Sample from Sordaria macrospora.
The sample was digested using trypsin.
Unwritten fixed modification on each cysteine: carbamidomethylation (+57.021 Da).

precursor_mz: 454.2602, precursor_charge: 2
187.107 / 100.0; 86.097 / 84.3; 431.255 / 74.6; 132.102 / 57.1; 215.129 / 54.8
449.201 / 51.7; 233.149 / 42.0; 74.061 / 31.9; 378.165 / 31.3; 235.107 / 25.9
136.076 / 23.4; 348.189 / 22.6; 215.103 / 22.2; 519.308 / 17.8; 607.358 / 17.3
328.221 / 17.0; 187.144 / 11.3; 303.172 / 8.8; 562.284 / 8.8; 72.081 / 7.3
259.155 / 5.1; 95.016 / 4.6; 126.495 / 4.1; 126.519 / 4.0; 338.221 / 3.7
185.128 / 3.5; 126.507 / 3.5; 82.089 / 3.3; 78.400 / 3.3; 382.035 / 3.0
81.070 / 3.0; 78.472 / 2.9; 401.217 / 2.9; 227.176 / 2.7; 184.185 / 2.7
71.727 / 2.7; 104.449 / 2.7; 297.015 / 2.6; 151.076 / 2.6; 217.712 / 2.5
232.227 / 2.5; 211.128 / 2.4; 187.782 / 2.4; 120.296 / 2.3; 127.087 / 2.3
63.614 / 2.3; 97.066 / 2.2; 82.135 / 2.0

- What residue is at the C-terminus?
  It is leucine or isoleucine (L/I).

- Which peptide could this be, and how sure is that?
  DVYALLTL 0.99

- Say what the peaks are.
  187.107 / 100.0 a2; 86.097 / 84.3 immonium L/I; 431.255 / 74.6 unassigned; 132.102 / 57.1 y1; 215.129 / 54.8 unassigned
449.201 / 51.7 b4; 233.149 / 42.0 y2; 74.061 / 31.9 immonium T; 378.165 / 31.3 b3; 235.107 / 25.9 int. YA
136.076 / 23.4 immonium Y; 348.189 / 22.6 int. YAL; 215.103 / 22.2 b2; 519.308 / 17.8 unassigned; 607.358 / 17.3 unassigned
328.221 / 17.0 y3-H2O; 187.144 / 11.3 unassigned; 303.172 / 8.8 unassigned; 562.284 / 8.8 b5; 72.081 / 7.3 immonium V
259.155 / 5.1 unassigned; 95.016 / 4.6 unassigned; 126.495 / 4.1 unassigned; 126.519 / 4.0 unassigned; 338.221 / 3.7 unassigned
185.128 / 3.5 int. AL; 126.507 / 3.5 unassigned; 82.089 / 3.3 unassigned; 78.400 / 3.3 unassigned; 382.035 / 3.0 unassigned
81.070 / 3.0 unassigned; 78.472 / 2.9 unassigned; 401.217 / 2.9 unassigned; 227.176 / 2.7 int. LL; 184.185 / 2.7 unassigned
71.727 / 2.7 unassigned; 104.449 / 2.7 unassigned; 297.015 / 2.6 unassigned; 151.076 / 2.6 unassigned; 217.712 / 2.5 unassigned
232.227 / 2.5 unassigned; 211.128 / 2.4 unassigned; 187.782 / 2.4 unassigned; 120.296 / 2.3 unassigned; 127.087 / 2.3 unassigned
63.614 / 2.3 unassigned; 97.066 / 2.2 unassigned; 82.135 / 2.0 unassigned

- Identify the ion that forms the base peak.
  m/z 187.107 = a2; the first 2 residues (DV), charge 1+, minus CO.